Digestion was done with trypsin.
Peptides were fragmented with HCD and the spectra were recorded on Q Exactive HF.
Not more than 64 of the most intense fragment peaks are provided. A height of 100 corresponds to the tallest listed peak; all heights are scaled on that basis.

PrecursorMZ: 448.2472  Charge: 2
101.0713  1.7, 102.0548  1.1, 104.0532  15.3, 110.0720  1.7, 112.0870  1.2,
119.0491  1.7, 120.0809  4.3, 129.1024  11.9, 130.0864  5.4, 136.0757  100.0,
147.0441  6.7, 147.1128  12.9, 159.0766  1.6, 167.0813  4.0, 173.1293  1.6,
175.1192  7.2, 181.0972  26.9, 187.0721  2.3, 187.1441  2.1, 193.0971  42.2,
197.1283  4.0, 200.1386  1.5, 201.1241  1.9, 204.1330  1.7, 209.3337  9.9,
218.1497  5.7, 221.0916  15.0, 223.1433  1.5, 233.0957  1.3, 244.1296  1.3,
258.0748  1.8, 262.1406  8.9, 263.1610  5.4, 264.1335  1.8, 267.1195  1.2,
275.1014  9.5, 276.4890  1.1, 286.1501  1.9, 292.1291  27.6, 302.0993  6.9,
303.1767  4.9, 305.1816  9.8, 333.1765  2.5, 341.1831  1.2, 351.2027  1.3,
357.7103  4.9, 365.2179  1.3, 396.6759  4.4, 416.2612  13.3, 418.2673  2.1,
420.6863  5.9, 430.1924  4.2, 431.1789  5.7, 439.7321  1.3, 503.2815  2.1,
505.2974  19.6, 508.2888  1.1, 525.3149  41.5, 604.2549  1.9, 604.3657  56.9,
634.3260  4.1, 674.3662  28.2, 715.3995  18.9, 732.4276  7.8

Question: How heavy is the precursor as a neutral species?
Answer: Result 894.480 Da; calc: (m/z − 1.00728) × 2.

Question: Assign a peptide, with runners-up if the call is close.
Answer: YQVSLSAK
P(correct): 99%
Other possibilities: none close

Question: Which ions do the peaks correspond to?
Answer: 101.0713 -> imm Q | 129.1024 -> y1-H2O | 130.0864 -> y1-NH3 | 136.0757 -> imm Y | 147.1128 -> y1 | 159.0766 -> int SA | 200.1386 -> y2-H2O | 201.1241 -> y2-NH3 | 218.1497 -> y2 | 264.1335 -> a2 | 275.1014 -> b2-NH3 | 292.1291 -> b2 | 305.1816 -> y3 | 357.7103 -> y7-H2O(2+) | 418.2673 -> y4 | 439.7321 -> precursor-NH3(2+) | 505.2974 -> y5 | 604.3657 -> y6 | 715.3995 -> y7-NH3 | 732.4276 -> y7

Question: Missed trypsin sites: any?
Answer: No.

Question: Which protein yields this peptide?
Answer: Pantothenate kinase (coaA, A0A3S6QLW3, Liquorilactobacillus hordei), residues 22 to 29.

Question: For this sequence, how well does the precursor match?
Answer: By calculation the m/z is 448.2478, which means an error of -1.4 ppm.